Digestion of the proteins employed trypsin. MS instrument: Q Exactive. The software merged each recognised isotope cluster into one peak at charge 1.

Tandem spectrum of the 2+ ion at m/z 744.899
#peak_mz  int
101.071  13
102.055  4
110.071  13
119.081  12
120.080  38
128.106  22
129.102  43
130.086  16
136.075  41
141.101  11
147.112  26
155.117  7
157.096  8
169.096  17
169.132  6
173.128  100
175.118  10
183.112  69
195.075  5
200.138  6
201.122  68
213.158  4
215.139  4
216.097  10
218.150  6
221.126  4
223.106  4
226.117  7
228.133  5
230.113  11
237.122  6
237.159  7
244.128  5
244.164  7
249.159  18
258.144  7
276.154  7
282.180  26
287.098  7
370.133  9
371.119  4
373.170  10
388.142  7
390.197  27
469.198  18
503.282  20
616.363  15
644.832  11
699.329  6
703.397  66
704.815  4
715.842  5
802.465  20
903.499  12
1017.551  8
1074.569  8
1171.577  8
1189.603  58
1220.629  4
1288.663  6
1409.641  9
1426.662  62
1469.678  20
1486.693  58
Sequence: VTVN(+0.98)GNTVSLLNEK, 0.99
Monoisotopic mass: 1487.7831 Da
Explained intensity: 58%
Bond coverage: 12 of 13
Neutral mass: 1487.783 Da
Assignments:
147.112 y1
276.154 y2
390.197 y3
503.282 y4
616.363 y5
703.397 y6
802.465 y7
903.499 y8
1017.551 y9
1074.569 y10
1189.603 y11
1288.663 y12
644.832 y12++
201.122 b2
129.102 y1-H2O
130.086 y1-NH3
258.144 y2-H2O
373.170 y3-NH3
1171.577 y11-H2O
183.112 b2-H2O
282.180 b3-H2O
173.128 a2
200.138 internal LN-CO
216.097 internal NT
228.133 internal LN
287.098 internal N(+0.98)GN
388.142 internal N(+0.98)GNT
102.055 imm. E